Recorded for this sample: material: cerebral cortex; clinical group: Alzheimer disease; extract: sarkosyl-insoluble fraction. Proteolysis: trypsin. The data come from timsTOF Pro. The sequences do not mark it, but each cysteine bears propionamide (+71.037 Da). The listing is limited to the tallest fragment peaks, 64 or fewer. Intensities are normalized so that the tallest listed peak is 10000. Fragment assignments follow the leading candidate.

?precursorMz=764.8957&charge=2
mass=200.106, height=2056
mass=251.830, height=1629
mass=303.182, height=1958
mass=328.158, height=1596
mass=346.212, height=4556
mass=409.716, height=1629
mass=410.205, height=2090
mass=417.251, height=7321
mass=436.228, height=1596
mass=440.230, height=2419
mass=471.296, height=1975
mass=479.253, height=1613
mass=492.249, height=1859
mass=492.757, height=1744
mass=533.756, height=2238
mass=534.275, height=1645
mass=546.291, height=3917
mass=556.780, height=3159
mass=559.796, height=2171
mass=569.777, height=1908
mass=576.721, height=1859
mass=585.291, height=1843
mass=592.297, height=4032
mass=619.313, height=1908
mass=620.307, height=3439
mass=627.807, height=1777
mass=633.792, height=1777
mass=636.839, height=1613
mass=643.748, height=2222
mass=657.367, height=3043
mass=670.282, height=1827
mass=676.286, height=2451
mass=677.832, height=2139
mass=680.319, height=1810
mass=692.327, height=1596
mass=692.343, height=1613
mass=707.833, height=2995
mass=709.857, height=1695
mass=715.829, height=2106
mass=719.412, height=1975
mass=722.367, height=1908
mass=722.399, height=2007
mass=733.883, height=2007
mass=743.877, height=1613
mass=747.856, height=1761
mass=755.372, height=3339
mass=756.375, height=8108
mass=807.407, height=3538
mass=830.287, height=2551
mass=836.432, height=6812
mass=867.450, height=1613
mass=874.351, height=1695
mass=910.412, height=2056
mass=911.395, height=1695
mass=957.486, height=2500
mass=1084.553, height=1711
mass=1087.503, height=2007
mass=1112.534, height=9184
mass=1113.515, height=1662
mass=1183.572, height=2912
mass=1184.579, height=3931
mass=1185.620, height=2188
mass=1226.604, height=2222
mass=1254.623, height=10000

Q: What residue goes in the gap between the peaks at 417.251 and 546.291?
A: The gap equals 129.040 and corresponds to glutamate (E), which has a residue mass of 129.043.

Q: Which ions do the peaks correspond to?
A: 346.212 (y3) | 417.251 (y4) | 546.291 (y5) | 807.407 (y7) | 1184.579 (y10) | 722.399 (b6) | 836.432 (b7) | 492.249 (b8++) | 1112.534 (b9) | 556.780 (b9++) | 1183.572 (b10) | 592.297 (b10++) | 1254.623 (b11) | 627.807 (b11++) | 328.158 (b3-NH3) | 409.716 (b7-H2O++) | 410.205 (b7-NH3++) | 1084.553 (a9) | 756.375 (p-NH3++) | 200.106 (internal AQ)

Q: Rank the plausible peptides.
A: TSRYTLNFEAAQK (confidence 99%)

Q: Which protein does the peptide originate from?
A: Versican core protein (VCAN, P13611), residues 158 to 170.

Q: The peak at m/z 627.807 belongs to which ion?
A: That's b11++ at m/z 627.807, in other words the first 11 residues (TSRYTLNFEAA), charge 2+.